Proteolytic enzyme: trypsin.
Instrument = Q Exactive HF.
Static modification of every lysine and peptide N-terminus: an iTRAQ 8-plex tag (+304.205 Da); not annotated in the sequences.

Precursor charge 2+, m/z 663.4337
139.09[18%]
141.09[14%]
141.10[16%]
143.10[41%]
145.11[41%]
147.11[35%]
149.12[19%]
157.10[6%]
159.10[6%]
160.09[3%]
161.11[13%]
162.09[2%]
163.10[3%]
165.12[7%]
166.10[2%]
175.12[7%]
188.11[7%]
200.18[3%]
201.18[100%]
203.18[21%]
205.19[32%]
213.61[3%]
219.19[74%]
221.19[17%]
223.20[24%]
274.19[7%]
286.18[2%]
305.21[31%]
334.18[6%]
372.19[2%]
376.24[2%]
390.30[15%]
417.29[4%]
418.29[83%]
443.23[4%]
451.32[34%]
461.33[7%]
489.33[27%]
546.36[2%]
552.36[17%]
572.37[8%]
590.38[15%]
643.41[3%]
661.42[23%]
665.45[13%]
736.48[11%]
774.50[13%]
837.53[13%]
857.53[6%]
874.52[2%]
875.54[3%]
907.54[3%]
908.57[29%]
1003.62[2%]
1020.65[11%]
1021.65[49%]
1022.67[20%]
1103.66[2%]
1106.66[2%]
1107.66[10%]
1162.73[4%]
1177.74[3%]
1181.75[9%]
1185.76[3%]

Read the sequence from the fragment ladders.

Taking the precursor at m/z 663.4337 with its charge of 2+, we get a neutral mass of 1324.853 Da.

y series, C-terminal residue first, counted from water plus a proton (19.018):
y1 451.32: +432.30 = K(+304.21)
y2 552.36: +101.04 = T
y3 665.45: +113.09 = L/I
y4 736.48: +71.03 = A
y5 837.53: +101.05 = T
y6 908.57: +71.04 = A
From the end of the y ladder to the whole peptide (MH+): 417.29 = L/I with the terminal +304.21

b series, N-terminal residue first, counted from a proton (1.007):
b1 418.29: +417.28 = L/I with the terminal +304.21
b2 489.33: +71.04 = A
b3 590.38: +101.05 = T
b4 661.42: +71.04 = A
b5 774.50: +113.08 = L/I
b6 875.54: +101.04 = T
From the last b ion to the whole peptide (MH+, less water): 432.31 = K(+304.21)

The match is LATALTK (calculated mass 1324.854 Da). These steps cannot tell L from I.

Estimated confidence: 0.99
What each peak is:
m/z 451.32: y1 +K
m/z 552.36: y2 +T
m/z 665.45: y3 +L
m/z 736.48: y4 +A
m/z 837.53: y5 +T
m/z 908.57: y6 +A
m/z 418.29: b1 +L
m/z 489.33: b2 +A
m/z 590.38: b3 +T
m/z 661.42: b4 +A
m/z 774.50: b5 +L
m/z 875.54: b6 +T
m/z 572.37: b3-18
m/z 643.41: b4-18
m/z 857.53: b6-18
m/z 390.30: a1
m/z 461.33: a2
m/z 286.18: TAL internal
m/z 305.21: whole tag